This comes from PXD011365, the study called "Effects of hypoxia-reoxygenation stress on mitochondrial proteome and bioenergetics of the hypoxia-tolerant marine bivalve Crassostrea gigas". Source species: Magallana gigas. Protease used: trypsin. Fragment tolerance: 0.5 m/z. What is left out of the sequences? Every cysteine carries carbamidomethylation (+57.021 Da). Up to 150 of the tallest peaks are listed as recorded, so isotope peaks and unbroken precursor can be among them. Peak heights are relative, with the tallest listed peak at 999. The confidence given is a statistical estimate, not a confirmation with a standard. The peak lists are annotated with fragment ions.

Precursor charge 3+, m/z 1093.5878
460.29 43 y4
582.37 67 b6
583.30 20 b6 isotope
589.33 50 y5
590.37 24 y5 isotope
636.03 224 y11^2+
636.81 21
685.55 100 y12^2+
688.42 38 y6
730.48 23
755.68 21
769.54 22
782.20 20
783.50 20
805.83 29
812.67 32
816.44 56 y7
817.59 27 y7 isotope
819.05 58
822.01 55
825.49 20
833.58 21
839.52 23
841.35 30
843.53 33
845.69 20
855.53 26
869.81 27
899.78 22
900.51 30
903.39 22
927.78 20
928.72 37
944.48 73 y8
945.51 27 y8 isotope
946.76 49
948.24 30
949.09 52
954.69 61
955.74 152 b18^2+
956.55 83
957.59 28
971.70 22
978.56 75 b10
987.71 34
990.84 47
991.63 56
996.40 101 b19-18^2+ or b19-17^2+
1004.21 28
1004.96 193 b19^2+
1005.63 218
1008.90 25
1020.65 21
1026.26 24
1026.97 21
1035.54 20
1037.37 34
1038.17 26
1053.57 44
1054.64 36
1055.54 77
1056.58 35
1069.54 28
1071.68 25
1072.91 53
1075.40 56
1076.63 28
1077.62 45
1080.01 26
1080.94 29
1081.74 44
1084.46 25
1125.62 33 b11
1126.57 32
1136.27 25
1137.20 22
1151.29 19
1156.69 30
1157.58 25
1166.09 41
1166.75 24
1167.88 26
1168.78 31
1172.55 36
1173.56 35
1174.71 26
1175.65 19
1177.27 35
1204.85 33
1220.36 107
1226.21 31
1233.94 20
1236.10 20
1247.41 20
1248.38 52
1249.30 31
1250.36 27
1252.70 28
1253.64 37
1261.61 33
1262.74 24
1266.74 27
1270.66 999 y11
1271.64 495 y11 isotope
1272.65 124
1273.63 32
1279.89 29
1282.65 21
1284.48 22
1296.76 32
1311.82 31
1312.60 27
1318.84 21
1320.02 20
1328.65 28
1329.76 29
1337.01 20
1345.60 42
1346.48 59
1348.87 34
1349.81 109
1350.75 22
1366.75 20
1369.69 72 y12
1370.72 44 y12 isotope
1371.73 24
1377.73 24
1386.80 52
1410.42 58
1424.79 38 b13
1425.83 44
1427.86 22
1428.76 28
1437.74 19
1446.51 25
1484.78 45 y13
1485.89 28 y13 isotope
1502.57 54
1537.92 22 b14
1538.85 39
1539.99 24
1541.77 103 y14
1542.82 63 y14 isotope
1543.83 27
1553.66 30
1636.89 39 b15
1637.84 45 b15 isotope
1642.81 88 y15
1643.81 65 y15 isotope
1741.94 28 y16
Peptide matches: {"GGKEPLPEGLFWLLVTGDVPTQQQVEAITR": 0.99}
Chemical formula: C149H236N38O45
Matched intensity: 45%
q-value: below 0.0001
Neutral mass: 3277.742 Da
Residues the ladder does not order: G1-L6, P7-L10, W12-L13, P20-Q22, A27-R30